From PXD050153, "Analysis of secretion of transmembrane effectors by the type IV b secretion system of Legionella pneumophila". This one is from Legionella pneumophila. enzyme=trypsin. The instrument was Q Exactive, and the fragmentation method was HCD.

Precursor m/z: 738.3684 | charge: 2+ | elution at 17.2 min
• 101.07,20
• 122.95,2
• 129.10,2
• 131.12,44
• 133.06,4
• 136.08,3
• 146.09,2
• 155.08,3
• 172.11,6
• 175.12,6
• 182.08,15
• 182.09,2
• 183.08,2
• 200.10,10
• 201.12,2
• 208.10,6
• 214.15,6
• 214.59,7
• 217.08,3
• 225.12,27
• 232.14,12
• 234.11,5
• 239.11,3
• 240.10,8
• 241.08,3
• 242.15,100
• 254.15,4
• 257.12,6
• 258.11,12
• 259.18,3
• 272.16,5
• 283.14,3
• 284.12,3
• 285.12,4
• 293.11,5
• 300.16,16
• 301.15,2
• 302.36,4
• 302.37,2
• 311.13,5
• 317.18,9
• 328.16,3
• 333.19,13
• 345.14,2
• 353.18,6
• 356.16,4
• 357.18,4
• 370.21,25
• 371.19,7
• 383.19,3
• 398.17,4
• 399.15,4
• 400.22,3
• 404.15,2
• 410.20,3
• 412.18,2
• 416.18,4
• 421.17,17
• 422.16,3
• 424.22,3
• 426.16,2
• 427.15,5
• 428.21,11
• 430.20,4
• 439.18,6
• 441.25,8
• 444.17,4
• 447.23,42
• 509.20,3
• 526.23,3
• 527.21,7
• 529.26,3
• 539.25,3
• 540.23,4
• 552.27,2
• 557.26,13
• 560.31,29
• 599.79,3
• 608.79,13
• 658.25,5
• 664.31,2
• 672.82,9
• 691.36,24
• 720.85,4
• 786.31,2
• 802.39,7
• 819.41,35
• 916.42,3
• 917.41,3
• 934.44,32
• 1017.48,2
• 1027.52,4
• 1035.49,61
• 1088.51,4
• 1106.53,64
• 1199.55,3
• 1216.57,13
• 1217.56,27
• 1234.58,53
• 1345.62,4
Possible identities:
1. LQQATDQMINTGR - very high
PTMs: none
Formula: C59H102N20O22S
Monoisotopic mass: 1474.7198 Da
Error: +1.6 ppm
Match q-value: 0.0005
Order taken from the database: L1-Q2
Peak labels:
| m/z | ion |
|---|---|
| 101.07 | Q immonium |
| 172.11 | internal-QA-CO |
| 175.12 | y1 |
| 200.10 | internal-QA |
| 214.15 | a2 |
| 217.08 | internal-TD |
| 225.12 | b2-NH3 |
| 232.14 | y2 |
| 242.15 | b2 |
| 257.12 | internal-QQ |
| 283.14 | internal-QAT-H2O |
| 301.15 | internal-QAT |
| 328.16 | internal-QQA |
| 333.19 | y3 |
| 345.14 | internal-TDQ |
| 353.18 | b3-NH3 |
| 370.21 | b3 |
| 416.18 | internal-QATD |
| 424.22 | b4-NH3 |
| 430.20 | y4-NH3 |
| 441.25 | b4 |
| 447.23 | y4 |
| 560.31 | y5 |
| 608.79 | y11-H2O++ |
| 672.82 | y12-H2O++ |
| 691.36 | y6 |
| 802.39 | y7-NH3 |
| 819.41 | y7 |
| 916.42 | b8 |
| 917.41 | y8-NH3 |
| 934.44 | y8 |
| 1017.48 | y9-H2O |
| 1035.49 | y9 |
| 1088.51 | y10-H2O |
| 1106.53 | y10 |
| 1216.57 | y11-H2O |
| 1217.56 | y11-NH3 |
| 1234.58 | y11 |
| 1345.62 | y12-NH3 |